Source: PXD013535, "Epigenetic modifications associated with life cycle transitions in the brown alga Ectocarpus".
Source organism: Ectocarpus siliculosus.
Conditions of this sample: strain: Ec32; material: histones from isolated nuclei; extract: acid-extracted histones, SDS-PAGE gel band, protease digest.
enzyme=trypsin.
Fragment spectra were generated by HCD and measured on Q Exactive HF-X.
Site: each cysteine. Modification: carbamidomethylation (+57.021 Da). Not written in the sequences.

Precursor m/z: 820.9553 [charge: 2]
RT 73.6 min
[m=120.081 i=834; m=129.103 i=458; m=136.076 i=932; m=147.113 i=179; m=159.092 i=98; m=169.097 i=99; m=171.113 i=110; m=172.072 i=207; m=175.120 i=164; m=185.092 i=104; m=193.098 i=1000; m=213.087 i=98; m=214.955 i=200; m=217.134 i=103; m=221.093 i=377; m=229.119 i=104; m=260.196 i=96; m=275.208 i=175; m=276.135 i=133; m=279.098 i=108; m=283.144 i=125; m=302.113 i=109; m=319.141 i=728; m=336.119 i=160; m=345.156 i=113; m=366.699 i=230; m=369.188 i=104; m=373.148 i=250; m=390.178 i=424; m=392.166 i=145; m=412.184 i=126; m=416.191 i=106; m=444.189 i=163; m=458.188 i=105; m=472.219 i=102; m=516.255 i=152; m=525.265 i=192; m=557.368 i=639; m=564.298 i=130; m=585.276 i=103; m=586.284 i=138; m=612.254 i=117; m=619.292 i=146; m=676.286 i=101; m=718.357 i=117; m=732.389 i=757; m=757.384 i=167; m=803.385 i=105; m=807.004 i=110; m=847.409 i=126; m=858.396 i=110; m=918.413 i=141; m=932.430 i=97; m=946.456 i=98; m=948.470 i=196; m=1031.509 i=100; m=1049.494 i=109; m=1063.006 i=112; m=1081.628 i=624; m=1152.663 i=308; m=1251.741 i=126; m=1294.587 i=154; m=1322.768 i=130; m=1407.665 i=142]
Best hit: NGFAVAPANEIPTVLK
Probability correct: 99%
Mods: none; Error: +1.6 ppm; Share of listed intensity explained: 40%; Backbone bonds with an ion: 8 of 15; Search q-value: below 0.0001; Source protein: N-acetyltransferase domain-containing protein (Esi_0019_0068, D8LH77); Protein positions: 160-175; Neutral mass: 1639.896 Da; Residues the ladder does not order: N1-G2, P7-I11, P12-V14
Peak annotations:
147.11 → y1
260.20 → y2
557.37 → y5
1081.63 → y10
1152.66 → y11
1251.74 → y12
1322.77 → y13
172.07 → b2
319.14 → b3
390.18 → b4
129.10 → y1-H2O
302.11 → b3-NH3
373.15 → b4-NH3
472.22 → b5-NH3
276.14 → GFA internal
412.18 → PANE internal
525.27 → PANEI internal
120.08 → immonium F
Likely co-fragmented peptide: GYDPFM[Oxidation]NLVLDETTDPASSDKK [z=3] - b2 221.09, y2 275.21, b3 336.12, y5 564.30, y7 732.39, y9 948.47